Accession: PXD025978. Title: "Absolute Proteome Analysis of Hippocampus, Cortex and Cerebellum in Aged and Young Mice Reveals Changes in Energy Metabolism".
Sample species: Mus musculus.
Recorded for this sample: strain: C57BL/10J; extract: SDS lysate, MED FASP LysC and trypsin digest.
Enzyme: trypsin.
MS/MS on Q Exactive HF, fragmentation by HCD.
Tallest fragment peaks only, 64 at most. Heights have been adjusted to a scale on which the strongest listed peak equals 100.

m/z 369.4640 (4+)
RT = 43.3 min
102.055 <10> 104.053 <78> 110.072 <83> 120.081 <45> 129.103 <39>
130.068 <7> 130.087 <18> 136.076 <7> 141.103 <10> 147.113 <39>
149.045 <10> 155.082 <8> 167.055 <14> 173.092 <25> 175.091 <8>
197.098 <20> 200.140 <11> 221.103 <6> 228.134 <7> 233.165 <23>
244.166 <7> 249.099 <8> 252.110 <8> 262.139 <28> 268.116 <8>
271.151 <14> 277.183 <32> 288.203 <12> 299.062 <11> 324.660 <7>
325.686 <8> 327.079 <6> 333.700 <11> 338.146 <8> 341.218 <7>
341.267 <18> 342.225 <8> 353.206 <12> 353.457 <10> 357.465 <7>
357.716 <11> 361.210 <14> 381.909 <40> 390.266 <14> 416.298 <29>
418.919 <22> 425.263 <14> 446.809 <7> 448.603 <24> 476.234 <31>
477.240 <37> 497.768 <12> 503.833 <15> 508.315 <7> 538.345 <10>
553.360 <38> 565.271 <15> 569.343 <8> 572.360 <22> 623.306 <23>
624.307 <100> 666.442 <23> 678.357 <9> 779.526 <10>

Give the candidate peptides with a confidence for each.
MAEHNLLLHLRK, 99%

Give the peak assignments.
147.113 y1; 416.298 y3; 553.360 y4; 277.183 y4++; 666.442 y5; 779.526 y6; 390.266 y6++; 446.809 y7++; 503.833 y8++; 572.360 y9++; 381.909 y9+++; 448.603 y11+++; 129.103 y1-H2O; 130.087 y1-NH3; 200.140 y3-NH3++; 175.091 a2; 338.146 int(AEH); 341.218 int(NLL); 102.055 immonium E; 104.053 immonium M; 110.072 immonium H